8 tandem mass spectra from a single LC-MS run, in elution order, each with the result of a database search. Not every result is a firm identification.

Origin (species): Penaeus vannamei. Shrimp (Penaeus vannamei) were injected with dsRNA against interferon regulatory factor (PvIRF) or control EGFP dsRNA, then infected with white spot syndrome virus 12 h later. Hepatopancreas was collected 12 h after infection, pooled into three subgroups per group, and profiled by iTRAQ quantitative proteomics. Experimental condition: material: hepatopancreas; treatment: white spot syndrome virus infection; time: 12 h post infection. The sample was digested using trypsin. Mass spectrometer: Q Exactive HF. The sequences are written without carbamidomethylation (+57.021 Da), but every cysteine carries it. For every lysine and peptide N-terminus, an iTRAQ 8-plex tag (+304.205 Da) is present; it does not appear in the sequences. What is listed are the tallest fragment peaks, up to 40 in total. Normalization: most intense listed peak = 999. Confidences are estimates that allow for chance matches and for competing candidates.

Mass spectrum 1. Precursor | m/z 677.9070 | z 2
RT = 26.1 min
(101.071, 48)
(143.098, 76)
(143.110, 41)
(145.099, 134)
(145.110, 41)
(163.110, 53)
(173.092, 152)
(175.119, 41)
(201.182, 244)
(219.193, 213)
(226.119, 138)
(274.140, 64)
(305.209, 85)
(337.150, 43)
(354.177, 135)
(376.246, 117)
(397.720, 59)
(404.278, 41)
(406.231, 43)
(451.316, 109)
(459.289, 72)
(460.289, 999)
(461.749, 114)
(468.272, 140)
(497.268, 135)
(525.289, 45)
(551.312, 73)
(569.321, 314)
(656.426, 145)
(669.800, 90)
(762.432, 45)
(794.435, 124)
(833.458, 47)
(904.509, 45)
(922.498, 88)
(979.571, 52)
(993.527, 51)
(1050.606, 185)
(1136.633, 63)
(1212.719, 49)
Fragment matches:
451.32: y1 +K
979.57: y7
376.25: b1 +A
762.43: b5
833.46: b6 +A
904.51: b7 +A
305.21: intact tag
First choice: AGSLEAAK (uncertain, 60%)

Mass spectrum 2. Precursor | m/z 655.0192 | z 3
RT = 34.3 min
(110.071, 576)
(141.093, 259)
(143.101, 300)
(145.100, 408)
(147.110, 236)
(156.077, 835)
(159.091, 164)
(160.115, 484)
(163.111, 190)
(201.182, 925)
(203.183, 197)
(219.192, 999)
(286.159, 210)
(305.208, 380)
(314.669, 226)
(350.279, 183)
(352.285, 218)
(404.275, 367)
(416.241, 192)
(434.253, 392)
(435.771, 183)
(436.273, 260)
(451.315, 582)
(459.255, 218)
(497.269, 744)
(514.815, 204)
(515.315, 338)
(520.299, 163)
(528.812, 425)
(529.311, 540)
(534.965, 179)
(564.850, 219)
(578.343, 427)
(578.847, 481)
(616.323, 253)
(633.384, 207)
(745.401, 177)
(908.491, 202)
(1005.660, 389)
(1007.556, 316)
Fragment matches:
434.25: b1 +E
286.16: b2(2+) +H
314.67: b3(2+) +G
745.40: b7(2+)
110.07: immonium H
159.09: immonium W
First choice: EHGWKENIENV (uncertain, 40%)

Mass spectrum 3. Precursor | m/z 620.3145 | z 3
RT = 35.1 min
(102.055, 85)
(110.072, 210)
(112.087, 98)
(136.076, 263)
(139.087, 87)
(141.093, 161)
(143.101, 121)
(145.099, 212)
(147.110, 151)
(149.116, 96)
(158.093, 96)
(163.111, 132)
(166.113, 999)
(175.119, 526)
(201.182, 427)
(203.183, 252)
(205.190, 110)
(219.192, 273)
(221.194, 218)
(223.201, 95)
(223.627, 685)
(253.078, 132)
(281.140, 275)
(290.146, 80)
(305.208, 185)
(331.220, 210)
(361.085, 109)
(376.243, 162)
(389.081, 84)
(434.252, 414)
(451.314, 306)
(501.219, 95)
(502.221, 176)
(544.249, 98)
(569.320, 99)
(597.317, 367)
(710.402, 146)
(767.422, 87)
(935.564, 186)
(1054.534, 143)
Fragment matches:
175.12: y1 +R
331.22: y2 +R
166.11: y2(2+)
223.63: y3(2+) +D
281.14: y4(2+) +N(+0.98)
434.25: b1 +E
597.32: b2 +Y
710.40: b3 +I
767.42: b4 +G
1054.53: b7 +TGE
158.09: y1-NH3
544.25: y4-NH3
569.32: a2
102.06: immonium E
112.09: immonium R-NH3
136.08: immonium Y
First choice: EYIGTGELMN(+0.98)DRR (secure, 98%)
Cleavages seen: 9 of 12
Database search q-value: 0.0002
Species: Penaeus vannamei

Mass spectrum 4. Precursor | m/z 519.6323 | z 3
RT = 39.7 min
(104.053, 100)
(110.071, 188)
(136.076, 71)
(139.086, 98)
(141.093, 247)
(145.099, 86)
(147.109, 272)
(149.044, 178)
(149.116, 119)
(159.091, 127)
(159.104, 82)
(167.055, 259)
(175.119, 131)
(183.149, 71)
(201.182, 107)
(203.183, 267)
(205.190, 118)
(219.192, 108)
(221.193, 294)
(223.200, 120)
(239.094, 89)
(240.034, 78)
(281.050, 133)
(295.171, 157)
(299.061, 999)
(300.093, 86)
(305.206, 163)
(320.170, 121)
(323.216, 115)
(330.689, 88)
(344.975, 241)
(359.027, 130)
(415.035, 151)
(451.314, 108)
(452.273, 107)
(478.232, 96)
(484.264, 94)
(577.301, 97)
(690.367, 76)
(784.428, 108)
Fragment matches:
175.12: y1 +R
784.43: y7
452.27: b1 +F
295.17: b2(2+) +H
330.69: b3(2+) +A
110.07: immonium H
First choice: FHALPENLGVR (uncertain, 55%)

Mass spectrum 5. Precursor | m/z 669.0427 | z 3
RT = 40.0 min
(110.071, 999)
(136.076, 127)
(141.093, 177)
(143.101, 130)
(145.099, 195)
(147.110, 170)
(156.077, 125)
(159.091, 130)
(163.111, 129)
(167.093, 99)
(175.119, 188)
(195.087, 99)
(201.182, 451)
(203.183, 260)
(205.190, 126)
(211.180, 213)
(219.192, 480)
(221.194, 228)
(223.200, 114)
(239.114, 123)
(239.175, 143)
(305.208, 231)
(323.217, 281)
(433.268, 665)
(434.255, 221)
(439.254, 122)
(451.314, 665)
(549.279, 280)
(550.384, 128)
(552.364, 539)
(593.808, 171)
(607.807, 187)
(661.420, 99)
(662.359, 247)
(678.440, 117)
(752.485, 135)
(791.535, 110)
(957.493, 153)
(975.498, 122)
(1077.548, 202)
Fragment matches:
451.31: y1 +K
550.38: y2 +V
678.44: y3 +Q
791.54: y4 +I
434.26: b1 +E
549.28: b2 +D
662.36: b3 +L
1077.55: b7
607.81: b8(2+) +H
661.42: y3-NH3
110.07: immonium H
First choice: EDLPNFGHIQVK (secure, 99%)
Cleavages seen: 8 of 11
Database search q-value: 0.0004

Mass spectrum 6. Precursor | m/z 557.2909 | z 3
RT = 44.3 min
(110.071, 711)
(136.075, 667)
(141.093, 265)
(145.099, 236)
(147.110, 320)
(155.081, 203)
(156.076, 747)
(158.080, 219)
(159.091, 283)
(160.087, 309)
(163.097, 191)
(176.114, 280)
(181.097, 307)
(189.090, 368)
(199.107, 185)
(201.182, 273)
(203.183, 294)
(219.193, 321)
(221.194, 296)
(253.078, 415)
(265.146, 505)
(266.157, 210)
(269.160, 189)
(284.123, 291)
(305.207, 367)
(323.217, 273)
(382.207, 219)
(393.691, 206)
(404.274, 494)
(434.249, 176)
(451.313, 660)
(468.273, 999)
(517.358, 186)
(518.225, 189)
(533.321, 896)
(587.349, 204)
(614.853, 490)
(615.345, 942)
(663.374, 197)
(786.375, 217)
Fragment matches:
156.08: y1 +H
269.16: y2 +L
786.38: y7
393.69: y7(2+)
468.27: b1 +Y
615.35: b2 +F
587.35: a2
284.12: int(PGE)
518.23: int(PGEYA)
110.07: immonium H
136.08: immonium Y
First choice: YFPTAPGEYALH (uncertain, 60%)

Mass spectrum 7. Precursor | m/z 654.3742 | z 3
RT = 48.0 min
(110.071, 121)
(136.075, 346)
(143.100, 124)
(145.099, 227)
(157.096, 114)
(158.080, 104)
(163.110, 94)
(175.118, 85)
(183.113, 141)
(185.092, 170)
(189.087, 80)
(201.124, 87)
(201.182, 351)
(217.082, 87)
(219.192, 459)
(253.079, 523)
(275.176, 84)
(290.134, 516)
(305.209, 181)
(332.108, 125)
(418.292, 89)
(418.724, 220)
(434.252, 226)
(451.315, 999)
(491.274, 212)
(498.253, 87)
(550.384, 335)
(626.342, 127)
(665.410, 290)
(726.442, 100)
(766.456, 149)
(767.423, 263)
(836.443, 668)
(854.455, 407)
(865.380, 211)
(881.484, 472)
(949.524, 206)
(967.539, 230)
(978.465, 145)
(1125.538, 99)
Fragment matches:
451.32: y1 +K
550.38: y2 +V
665.41: y3 +D
766.46: y4 +T
881.48: y5 +N(+0.98)
434.25: b1 +E
491.27: b2 +G
767.42: b4 +YL
854.46: b5 +S
967.54: b6 +L
836.44: b5-H2O
949.52: b6-H2O
626.34: a3
183.11: int(LS-H2O)
189.09: int(N(+0.98)T-CO)
201.12: int(LS)
217.08: int(N(+0.98)T)
332.11: int(N(+0.98)TD)
136.08: immonium Y
305.21: intact tag
First choice: EGYLSLLN(+0.98)TDVK (probable, 90%)
Cleavages seen: 10 of 11
Species: Penaeus vannamei

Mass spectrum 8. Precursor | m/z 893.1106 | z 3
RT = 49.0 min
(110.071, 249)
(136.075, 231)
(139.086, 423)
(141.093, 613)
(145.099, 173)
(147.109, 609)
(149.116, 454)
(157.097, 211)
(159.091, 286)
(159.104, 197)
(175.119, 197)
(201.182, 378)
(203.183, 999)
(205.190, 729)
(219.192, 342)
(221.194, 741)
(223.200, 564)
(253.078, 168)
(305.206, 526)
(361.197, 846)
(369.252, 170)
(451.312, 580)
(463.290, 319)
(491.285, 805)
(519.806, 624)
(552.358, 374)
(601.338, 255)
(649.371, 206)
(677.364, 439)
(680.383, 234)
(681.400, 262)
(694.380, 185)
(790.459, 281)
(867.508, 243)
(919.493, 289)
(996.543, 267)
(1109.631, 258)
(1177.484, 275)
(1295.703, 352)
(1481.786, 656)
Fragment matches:
175.12: y1 +R
361.20: y2 +W
1177.48: y12
369.25: b1(2+) +K
519.81: b3(2+) +WD
601.34: b4(2+) +Y
694.38: b5(2+) +W
136.08: immonium Y
159.09: immonium W
First choice: KWDYWLGGSDAAGEGDWR (probable, 90%)
Cleavages seen: 7 of 17
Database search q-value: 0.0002
Species: Penaeus vannamei